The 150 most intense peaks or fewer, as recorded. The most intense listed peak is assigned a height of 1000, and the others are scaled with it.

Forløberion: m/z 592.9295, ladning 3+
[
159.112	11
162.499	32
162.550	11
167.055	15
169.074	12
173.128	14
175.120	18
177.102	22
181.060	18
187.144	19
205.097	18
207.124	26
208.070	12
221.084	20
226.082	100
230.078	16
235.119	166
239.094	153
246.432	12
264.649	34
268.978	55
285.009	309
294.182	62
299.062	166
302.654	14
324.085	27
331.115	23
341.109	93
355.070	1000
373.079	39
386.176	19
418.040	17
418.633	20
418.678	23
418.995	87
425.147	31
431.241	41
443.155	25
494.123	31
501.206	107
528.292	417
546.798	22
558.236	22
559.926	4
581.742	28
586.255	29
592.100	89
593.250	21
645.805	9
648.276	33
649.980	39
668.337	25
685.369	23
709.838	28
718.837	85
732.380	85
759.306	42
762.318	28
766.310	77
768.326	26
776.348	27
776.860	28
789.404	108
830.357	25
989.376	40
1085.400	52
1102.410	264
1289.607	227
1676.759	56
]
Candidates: {"[-17.0265]-QNDFDRNDGGFPHFK": 0.99}
Elemental formula: C79H105N23O25 | Error: +0.8 ppm | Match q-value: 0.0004 | Order not shown by the fragments: Q1-N2, D5-R6, N7-D8, F14-K15
Identified fragments: 294.182: y2 | 431.241: y3 | 528.292: y4 | 264.649: y4²⁺ | 732.380: y6 | 789.404: y7 | 1289.607: y11 | 718.837: y12²⁺ | 776.348: y13²⁺ | 226.082: b2 | 341.109: b3 | 759.306: b6 | 1102.410: b10 | 709.838: y12-H2O²⁺ | 208.070: b2-H2O | 324.085: b3-NH3 | 1085.400: b10-NH3 | 230.078: internal DGG | 386.176: internal DRN | 501.206: internal DRND

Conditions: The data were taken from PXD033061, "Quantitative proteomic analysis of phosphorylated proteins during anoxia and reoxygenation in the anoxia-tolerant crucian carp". The specimen is from Carassius carassius. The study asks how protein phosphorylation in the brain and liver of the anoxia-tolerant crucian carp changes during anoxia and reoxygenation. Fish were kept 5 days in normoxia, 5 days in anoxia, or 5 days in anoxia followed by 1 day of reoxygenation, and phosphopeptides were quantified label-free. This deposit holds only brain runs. Sample conditions: material: brain; extract: phosphopeptides (TiO2 enrichment). Enzymatic digestion was performed using trypsin. Data acquired on Q Exactive.